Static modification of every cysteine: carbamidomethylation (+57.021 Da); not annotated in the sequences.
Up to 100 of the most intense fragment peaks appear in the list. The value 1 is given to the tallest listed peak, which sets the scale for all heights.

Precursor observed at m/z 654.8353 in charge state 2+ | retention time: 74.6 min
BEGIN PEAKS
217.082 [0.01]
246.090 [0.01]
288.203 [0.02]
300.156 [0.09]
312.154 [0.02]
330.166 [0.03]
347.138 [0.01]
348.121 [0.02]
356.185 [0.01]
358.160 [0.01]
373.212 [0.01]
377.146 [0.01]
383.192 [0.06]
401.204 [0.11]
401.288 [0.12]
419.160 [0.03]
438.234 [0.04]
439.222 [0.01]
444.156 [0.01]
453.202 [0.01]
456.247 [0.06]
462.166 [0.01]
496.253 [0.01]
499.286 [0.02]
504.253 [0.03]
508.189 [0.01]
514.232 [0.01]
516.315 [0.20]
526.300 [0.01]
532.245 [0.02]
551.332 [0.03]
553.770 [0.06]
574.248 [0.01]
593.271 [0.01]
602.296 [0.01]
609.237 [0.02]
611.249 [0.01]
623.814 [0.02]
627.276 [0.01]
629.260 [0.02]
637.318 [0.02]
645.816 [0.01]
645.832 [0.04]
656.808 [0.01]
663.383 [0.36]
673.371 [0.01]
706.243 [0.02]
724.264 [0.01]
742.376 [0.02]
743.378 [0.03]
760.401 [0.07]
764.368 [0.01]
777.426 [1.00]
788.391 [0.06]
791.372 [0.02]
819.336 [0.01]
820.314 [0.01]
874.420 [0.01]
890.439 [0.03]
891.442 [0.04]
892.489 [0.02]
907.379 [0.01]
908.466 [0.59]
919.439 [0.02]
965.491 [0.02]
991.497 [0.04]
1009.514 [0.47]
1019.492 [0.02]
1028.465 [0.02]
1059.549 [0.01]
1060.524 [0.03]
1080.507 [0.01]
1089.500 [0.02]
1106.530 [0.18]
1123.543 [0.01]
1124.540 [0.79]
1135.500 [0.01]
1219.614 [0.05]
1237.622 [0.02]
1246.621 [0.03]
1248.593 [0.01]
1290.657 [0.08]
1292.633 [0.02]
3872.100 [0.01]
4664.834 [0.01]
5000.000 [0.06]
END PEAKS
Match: ALDTMNFDLLR (very high)
Modified residues: none
Chemical formula: C57H93N15O18S
Calculated mass: 1307.6544 Da
Precursor error: +1.3 ppm
Matched intensity: 81%
Backbone bonds with an ion: 9 of 10
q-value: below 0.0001
Measured neutral mass: 1307.656 Da
Assignments:
ion	m/z
internal DT	217.08
internal MN	246.09
y2	288.20
b3	300.16
internal LDT-H2O	312.15
internal LDT	330.17
internal TMN	347.14
internal DTM	348.12
internal NFD	377.15
b4-H2O	383.19
b4	401.20
y3	401.29
internal DTMN	462.17
y8-H2O²⁺	496.25
y4-NH3	499.29
internal MNFD	508.19
b5-H2O	514.23
y4	516.32
b5	532.25
y9-H2O²⁺	553.77
b6-NH3	629.26
precursor-H2O²⁺	645.83
y5	663.38
y6-NH3	760.40
y6	777.43
y7-NH3	891.44
y7	908.47
y8-H2O	991.50
y8	1009.51
y9-H2O	1106.53
y9	1124.54
y10-H2O	1219.61
y10	1237.62

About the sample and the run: The specimen is from Adineta vaga. Sample conditions: material: whole animal soluble protein extract. enzyme=trypsin. MS/MS acquired on timsTOF Pro.